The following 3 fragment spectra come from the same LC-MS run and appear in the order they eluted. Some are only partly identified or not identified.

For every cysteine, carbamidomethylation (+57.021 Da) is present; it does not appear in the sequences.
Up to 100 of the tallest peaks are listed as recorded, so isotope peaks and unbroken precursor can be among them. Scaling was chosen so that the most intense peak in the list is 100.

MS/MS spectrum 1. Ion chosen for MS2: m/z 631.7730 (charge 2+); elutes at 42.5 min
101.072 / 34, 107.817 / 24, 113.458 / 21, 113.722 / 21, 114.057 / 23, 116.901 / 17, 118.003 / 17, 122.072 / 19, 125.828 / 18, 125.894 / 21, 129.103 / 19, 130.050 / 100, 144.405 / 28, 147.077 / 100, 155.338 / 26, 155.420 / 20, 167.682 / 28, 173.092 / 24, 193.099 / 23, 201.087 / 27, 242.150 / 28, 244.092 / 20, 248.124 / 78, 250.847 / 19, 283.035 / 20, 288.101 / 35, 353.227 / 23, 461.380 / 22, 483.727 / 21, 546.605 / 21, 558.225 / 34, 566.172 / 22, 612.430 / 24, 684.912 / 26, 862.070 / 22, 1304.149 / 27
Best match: EALQDAEEETQ
Match confidence: high
Modified residues: none | Calculated monoisotopic mass: 1261.5310 Da | Precursor mass error: +0.3 ppm | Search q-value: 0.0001
Explained peaks:
immonium Q	101.072
y1-NH3	130.050
y1	147.077
a2	173.092
b2	201.087
y2	248.124

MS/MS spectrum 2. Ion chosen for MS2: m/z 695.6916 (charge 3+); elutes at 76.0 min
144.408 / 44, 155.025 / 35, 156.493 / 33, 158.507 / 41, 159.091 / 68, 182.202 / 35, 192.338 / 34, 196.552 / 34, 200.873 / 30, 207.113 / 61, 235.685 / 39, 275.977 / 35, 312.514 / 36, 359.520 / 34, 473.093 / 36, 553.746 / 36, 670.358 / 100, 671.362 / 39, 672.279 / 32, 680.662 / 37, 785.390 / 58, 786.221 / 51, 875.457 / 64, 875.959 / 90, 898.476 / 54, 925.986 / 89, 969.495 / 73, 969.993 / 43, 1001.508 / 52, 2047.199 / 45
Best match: FSTGANRPGLWIDTGIHSR
Match confidence: high
Modified residues: none | Calculated monoisotopic mass: 2084.0552 Da | Precursor mass error: -1.1 ppm | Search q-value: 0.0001
Explained peaks:
immonium W	159.091
a2	207.113
y6	670.358
y6 iso1	671.362
y7	785.390
y16^2+	875.457
y16^2+ iso1	875.959
y8	898.476
y17^2+	925.986
y18^2+	969.495
y18^2+ iso1	969.993
b10	1001.508

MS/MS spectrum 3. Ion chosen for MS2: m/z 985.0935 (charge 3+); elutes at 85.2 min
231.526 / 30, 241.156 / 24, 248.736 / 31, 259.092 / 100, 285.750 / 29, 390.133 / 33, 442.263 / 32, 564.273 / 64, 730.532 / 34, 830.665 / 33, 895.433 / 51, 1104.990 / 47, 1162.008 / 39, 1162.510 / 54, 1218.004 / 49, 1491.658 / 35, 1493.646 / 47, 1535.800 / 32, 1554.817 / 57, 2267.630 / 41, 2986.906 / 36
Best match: EEMLQDGTGQEMLSDQEHMSISGSSAR
Match confidence: low
Explained peaks:
b2	259.092
b3	390.133
y6	564.273
y9	895.433
y22^2+	1162.008
y22^2+ iso1	1162.510
y14	1491.658

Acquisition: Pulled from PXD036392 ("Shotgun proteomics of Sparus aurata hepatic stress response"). Sample origin: Sparus aurata. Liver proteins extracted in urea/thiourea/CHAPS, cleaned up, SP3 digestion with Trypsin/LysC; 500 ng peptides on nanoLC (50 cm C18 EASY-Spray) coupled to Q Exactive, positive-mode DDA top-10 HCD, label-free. Recorded for this sample: material: liver; trial: overcrowding; time: 54 days. Digestion protease: trypsin. Source instrument: Q Exactive.